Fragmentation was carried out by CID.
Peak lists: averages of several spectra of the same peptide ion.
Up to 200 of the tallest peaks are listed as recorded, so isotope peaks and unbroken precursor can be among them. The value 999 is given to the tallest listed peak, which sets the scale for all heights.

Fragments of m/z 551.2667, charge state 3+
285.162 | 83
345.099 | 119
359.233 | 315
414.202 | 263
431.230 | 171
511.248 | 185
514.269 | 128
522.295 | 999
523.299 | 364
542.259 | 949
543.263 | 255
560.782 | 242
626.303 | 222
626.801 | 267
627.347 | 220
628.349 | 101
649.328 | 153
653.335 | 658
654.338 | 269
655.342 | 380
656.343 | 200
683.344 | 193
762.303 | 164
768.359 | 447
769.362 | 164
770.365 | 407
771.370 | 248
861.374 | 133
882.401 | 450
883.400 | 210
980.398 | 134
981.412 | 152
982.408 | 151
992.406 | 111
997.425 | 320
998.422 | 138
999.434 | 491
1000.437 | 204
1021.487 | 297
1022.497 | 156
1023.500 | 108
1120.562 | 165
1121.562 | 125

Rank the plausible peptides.
  RQEQIDNDMYLAR | 99%

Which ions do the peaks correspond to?
522.295 [y4]; 542.259 [b4]; 653.335 [y5]; 999.434 [b8]; 882.401 [y7]; 768.359 [y6]; 770.365 [b6]; 655.342 [b5]; 523.299 [y4 M+1]; 997.425 [y8]; 359.233 [y3]; 654.338 [y5 M+1]; 414.202 [b3]; 543.263 [b4 M+1]; 771.370 [b6 M+1]; 627.347 [a5]; 883.400 [y7 M+1]; 1000.437 [b8 M+1]; 656.343 [b5 M+1]; 769.362 [y6 M+1]; 981.412 [y8-17 M+1]; 982.408 [y8-17 M+2]; 998.422 [y8 M+1]; 980.398 [y8-17]; 514.269 [a4]; 345.099 [internal-DND]; 628.349 [a5 M+1]; 285.162 [b2]